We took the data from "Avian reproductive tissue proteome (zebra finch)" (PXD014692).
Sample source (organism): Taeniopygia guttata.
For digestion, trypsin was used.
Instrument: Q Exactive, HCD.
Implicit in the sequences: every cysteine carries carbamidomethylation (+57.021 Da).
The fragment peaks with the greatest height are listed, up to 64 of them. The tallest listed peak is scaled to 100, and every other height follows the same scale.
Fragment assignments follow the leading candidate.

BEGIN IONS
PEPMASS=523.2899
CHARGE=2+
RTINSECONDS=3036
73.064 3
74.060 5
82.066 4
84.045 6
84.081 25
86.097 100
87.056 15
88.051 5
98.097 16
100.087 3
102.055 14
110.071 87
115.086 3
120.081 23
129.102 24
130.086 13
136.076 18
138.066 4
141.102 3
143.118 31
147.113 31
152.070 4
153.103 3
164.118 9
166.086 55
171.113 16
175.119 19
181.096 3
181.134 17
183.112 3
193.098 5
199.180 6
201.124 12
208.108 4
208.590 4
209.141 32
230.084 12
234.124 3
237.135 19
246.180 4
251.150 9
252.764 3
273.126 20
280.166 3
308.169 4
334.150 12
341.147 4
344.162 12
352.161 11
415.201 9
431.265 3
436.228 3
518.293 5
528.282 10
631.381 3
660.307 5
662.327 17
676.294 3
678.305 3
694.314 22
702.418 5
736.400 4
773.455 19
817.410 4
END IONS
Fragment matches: y1 at 147.113, y2 at 246.180, y4 at 431.265, y5 at 518.293, y6 at 631.381, y7 at 702.418, y8 at 773.455, b2 at 273.126, b3 at 344.162, b4 at 415.201, b5 at 528.282, y1-H2O at 129.102, y1-NH3 at 130.086, b3-CH4SO at 280.166, b8-CH4SO at 736.400, a1 at 98.097, imm. K-NH3 at 84.081, imm. L/I at 86.097, imm. N at 87.056
Rank 1: [Delta:H(2)C(2)]-VM[Oxidation]AALSNAVK - 90%
Calculated mass: 1044.5638 Da
From protein: Hemoglobin alpha, subunit D (HBAD, A0A674HCY7)
Protein's organism: Taeniopygia guttata
Observed mass: 1044.565 Da